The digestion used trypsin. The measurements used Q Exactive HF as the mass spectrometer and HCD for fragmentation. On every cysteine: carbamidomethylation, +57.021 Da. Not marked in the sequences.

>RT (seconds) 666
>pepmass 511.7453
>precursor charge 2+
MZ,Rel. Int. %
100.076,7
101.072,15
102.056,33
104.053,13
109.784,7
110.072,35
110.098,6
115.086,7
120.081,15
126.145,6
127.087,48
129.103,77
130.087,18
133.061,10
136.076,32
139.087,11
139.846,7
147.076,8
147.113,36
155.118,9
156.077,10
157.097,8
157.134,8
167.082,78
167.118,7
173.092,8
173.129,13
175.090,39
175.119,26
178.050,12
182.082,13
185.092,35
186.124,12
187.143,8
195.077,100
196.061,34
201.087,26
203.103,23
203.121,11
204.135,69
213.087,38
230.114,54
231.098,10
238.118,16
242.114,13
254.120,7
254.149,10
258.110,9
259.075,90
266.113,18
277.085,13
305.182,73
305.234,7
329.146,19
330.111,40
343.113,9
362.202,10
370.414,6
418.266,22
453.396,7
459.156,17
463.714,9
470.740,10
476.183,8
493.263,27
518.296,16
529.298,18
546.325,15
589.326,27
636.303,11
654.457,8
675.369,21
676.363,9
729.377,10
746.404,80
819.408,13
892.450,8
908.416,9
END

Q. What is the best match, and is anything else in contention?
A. EM[Oxidation]AEQLTGK 0.99

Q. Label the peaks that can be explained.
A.
101.072	imm(Q)
102.056	a1
104.053	imm(M)
129.103	y1-H2O
130.087	y1-NH3
147.113	y1
186.124	y2-H2O
204.135	y2
213.087	b2-CH4SO
259.075	b2-H2O
277.085	b2
305.182	y3
329.146	internal AEQ
330.111	b3-H2O
418.266	y4
459.156	b4-H2O
476.183	internal M[Oxidation]AEQ
529.298	y5-NH3
546.325	y5
675.369	y6
729.377	y7-NH3
746.404	y7

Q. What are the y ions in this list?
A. y1, y2, y3, y4, y5, y6 and y7.

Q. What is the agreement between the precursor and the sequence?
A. A theoretical m/z of 511.7448 puts the error at +1.0 ppm.

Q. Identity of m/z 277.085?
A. m/z 277.085, ion b2, the first 2 residues (EM), charge 1+.

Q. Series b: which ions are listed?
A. b2.